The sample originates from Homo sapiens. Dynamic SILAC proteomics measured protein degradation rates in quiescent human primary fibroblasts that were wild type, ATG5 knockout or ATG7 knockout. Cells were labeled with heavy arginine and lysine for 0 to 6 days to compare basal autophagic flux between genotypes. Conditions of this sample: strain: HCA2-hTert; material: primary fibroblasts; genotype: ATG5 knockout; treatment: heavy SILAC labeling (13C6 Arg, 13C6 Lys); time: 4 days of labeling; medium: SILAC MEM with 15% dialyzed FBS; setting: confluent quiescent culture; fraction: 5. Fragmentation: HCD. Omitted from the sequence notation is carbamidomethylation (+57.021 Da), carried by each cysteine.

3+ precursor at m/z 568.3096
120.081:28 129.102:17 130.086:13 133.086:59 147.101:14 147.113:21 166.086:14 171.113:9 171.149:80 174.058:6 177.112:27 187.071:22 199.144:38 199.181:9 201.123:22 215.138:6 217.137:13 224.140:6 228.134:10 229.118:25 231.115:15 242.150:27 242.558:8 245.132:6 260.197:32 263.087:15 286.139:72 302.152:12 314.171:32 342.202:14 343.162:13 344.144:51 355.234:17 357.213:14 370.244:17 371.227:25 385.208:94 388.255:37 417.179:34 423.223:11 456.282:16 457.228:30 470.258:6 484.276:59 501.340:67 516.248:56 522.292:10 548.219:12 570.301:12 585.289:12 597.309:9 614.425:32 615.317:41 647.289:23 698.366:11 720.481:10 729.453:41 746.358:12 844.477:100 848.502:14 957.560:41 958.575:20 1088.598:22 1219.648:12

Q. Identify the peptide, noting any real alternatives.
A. VVDAVMMLDDLLQLK (99%)

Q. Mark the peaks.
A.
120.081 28 ?
129.102 17 y1-H2O
130.086 13 y1-NH3
133.086 59 ?
147.101 14 ?
147.113 21 y1
166.086 14 ?
171.113 9 internal AV
171.149 80 a2
174.058 6 ?
177.112 27 ?
187.071 22 internal DA
199.144 38 b2
199.181 9 ?
201.123 22 internal LD-CO
215.138 6 ?
217.137 13 internal ML-CO
224.140 6 ?
228.134 10 ?
229.118 25 internal LD
231.115 15 internal VM
242.150 27 internal LQ
242.558 8 ?
245.132 6 internal ML
260.197 32 y2
263.087 15 internal MM
286.139 72 internal VDA
302.152 12 internal AVM
314.171 32 b3
342.202 14 internal DLL
343.162 13 ?
344.144 51 internal LDD
355.234 17 internal LLQ
357.213 14 a4
370.244 17 y3-H2O
371.227 25 y3-NH3
385.208 94 b4
388.255 37 y3
417.179 34 internal DAVM
423.223 11 ?
456.282 16 a5
457.228 30 internal LDDL
470.258 6 internal DLLQ
484.276 59 b5
501.340 67 y4
516.248 56 ?
522.292 10 ?
548.219 12 ?
570.301 12 ?
585.289 12 ?
597.309 9 b6-H2O
614.425 32 y5
615.317 41 b6
647.289 23 ?
698.366 11 ?
720.481 10 ?
729.453 41 y6
746.358 12 b7
844.477 100 y7
848.502 14 ?
957.560 41 y8
958.575 20 ?
1088.598 22 y9
1219.648 12 y10